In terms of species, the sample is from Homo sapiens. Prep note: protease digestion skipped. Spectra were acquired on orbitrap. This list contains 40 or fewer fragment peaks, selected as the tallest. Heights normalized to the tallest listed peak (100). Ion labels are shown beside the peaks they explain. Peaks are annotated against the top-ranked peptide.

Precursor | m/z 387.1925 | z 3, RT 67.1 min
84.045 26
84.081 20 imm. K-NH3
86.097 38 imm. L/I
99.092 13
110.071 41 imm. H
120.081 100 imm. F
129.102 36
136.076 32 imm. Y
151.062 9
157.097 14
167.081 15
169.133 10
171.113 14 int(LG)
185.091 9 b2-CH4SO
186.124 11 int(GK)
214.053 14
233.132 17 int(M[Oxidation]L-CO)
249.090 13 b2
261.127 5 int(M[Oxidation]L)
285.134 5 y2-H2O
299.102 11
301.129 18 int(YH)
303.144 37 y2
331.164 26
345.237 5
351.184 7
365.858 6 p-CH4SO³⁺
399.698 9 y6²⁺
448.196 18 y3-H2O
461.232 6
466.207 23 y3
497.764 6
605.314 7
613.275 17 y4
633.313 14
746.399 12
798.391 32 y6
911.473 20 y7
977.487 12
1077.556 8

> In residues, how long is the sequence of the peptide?
Number of residues: 9.

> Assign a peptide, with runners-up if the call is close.
TM[Oxidation]LGKFYHF (confidence 99%)

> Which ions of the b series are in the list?
b2.

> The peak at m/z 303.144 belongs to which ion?
The peak at m/z 303.144 is the ion y2, which here means the last 2 residues (HF), charge 1+.

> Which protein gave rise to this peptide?
Intraflagellar transport protein 122 homolog (IFT122, Q9HBG6), residues 937 to 945.

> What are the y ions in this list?
y2, y3, y4, y6 and y7.